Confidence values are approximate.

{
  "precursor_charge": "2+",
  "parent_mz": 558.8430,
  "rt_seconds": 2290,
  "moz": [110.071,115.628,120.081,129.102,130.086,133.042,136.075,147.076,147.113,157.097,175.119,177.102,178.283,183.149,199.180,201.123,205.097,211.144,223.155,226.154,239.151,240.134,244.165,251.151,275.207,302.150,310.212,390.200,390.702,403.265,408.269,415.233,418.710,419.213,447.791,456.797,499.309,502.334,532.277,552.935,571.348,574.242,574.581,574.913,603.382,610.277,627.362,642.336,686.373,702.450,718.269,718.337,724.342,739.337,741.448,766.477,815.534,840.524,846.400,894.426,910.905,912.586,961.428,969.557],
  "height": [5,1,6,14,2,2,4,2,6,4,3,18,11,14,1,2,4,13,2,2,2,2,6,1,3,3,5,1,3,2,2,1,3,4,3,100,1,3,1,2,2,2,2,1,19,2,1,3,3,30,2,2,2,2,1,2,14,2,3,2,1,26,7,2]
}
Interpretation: GFPLVTVQKK - secure
Error: +1.0 ppm
Matched intensity: 73%
Backbone bonds with an ion: 8 of 9
Fragment assignments:
* 120.081 = immonium F
* 129.102 = y1-H2O
* 130.086 = y1-NH3
* 147.113 = y1
* 177.102 = a2
* 183.149 = internal PL-CO
* 201.123 = internal VT
* 205.097 = b2
* 211.144 = internal PL
* 275.207 = y2
* 302.150 = b3
* 310.212 = internal PLV
* 403.265 = y3
* 408.269 = y7 2+
* 415.233 = b4
* 447.791 = y8-H2O 2+
* 456.797 = y8 2+
* 502.334 = y4
* 603.382 = y5
* 702.450 = y6
* 815.534 = y7
* 912.586 = y8

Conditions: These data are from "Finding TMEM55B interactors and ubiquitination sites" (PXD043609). The sample derives from Homo sapiens. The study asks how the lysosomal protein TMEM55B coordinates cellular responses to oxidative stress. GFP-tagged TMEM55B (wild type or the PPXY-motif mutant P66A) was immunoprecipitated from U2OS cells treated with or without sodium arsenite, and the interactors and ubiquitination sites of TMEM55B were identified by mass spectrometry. Cleaved with trypsin. MS/MS on Orbitrap Fusion Lumos, fragmentation by HCD.